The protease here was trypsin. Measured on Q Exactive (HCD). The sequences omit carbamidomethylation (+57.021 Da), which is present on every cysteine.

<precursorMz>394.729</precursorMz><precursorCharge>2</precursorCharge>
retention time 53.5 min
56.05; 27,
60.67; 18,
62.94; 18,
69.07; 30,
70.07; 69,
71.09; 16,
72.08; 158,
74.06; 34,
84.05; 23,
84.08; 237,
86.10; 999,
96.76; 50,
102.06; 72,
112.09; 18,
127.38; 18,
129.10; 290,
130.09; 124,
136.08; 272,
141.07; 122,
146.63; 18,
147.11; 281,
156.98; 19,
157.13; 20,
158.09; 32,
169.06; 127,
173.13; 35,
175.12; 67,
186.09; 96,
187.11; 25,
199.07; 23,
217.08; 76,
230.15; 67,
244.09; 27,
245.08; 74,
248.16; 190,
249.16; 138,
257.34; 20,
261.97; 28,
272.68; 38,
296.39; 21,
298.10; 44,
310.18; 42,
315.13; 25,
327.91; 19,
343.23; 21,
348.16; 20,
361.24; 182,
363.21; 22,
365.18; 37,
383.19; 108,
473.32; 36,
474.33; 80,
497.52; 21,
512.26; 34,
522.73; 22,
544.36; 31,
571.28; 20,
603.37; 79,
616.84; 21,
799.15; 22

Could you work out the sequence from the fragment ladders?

Neutral mass 787.443 Da (precursor m/z 394.729, 2+).

y ions read from the C-terminal end; the starting point is water plus a proton (19.018):
y1 147.11: +128.09 = K
y2 248.16: +101.05 = T
y3 361.24: +113.08 = L/I
y4 474.33: +113.09 = L/I
y5 603.37: +129.04 = E
Delta (MH+ - last y): 185.08 = perhaps A + N, or G + Q (order unknown)

For the b series, read from the N-terminus and start from a proton (1.007):
b2 186.09: +185.08 = perhaps A + N, or G + Q (order unknown)
b3 315.13: +129.04 = E

The steps fix {185.08}ELLTK, where a mass stands for residues that they leave open. Leu and Ile weigh the same, so both are written L.

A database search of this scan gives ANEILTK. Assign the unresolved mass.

The gap of 185.08 is AN, calculated 185.080.
Its calculated mass is 787.444 Da, and the precursor gives 787.443.

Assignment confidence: 0.98
Fragment annotation: immonium T = 74.06, immonium E-H2O = 84.05, immonium K-NH3 = 84.08, immonium L/I = 86.10, immonium E = 102.06, y1-H2O = 129.10, y1-NH3 = 130.09, y1 = 147.11, a2 = 158.09, b2-NH3 = 169.06, b2 = 186.09, y2-H2O = 230.15, int(NE) = 244.09, y2 = 248.16, b3-NH3 = 298.10, b3 = 315.13, y3-H2O = 343.23, y3 = 361.24, y4 = 474.33, y5 = 603.37